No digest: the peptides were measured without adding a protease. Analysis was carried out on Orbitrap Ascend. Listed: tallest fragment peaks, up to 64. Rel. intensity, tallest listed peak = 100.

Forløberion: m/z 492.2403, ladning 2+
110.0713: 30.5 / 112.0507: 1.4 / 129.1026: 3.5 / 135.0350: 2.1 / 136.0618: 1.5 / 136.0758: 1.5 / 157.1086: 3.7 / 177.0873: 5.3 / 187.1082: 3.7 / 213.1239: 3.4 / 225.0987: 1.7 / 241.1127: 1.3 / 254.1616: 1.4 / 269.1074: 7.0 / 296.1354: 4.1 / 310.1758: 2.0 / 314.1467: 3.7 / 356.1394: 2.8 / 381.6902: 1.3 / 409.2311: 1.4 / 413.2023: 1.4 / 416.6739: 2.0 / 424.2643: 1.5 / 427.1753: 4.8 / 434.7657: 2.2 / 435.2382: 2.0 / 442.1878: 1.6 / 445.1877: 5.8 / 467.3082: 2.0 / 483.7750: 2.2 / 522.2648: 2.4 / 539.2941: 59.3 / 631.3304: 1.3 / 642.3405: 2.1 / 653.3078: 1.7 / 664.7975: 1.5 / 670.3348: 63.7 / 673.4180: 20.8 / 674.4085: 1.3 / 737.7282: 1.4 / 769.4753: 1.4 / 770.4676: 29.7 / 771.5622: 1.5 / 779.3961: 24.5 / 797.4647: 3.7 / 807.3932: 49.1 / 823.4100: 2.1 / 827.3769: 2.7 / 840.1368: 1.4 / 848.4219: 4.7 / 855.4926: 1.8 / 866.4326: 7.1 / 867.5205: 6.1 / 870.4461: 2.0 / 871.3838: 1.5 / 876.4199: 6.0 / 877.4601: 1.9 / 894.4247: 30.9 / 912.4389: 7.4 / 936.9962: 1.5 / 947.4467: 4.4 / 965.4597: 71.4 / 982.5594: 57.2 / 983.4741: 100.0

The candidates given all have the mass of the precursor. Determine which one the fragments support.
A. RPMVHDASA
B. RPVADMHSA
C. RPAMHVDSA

Candidate B. Matched b and y fragment ions: 5 for A, 10 for B and 5 for C.

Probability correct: 0.99
Peaks accounted for: immonium H = 110.0713, y2 = 177.0873, b2 = 254.1616, y3-H2O = 296.1354, y3 = 314.1467, int. MHS = 356.1394, b4 = 424.2643, y4-H2O = 427.1753, y4 = 445.1877, b5-NH3 = 522.2648, b5 = 539.2941, a6 = 642.3405, b6-NH3 = 653.3078, b6 = 670.3348, a7 = 779.3961, b7 = 807.3932, y8 = 827.3769, a8 = 866.4326, b8-H2O = 876.4199, b8 = 894.4247, prec = 983.4741